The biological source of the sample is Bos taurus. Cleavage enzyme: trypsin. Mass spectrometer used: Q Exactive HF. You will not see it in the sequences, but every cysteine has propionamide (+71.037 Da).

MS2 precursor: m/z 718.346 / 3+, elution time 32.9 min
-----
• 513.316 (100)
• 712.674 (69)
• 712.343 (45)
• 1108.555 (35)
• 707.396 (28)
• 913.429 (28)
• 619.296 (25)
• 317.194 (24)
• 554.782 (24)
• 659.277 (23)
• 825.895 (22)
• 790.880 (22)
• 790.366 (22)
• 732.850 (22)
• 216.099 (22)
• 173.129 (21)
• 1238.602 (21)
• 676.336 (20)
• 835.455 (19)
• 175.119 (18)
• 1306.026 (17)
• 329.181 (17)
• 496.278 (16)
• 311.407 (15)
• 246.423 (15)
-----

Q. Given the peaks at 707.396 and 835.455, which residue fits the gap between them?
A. Gap of 128.059 observed, consistent with residue mass 128.059 for glutamine (Q).

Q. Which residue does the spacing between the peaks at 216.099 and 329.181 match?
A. The two peaks differ by 113.082; this matches leucine or isoleucine (L/I), residue mass 113.084.

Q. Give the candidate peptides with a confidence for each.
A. QSLSSADNLESDAQGHPVAAR
Est. probability: 99%
Next best: none close

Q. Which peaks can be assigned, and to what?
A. 175.119 y(1), 216.099 b(2), 317.194 y(3), 329.181 b(3), 513.316 y(5), 554.782 y(11) 2+, 619.296 y(12) 2+, 707.396 y(7), 712.343 precursor-H2O 3+, 712.674 precursor-NH3 3+, 790.366 y(15) 2+, 825.895 y(16) 2+, 835.455 y(8), 1108.555 y(11)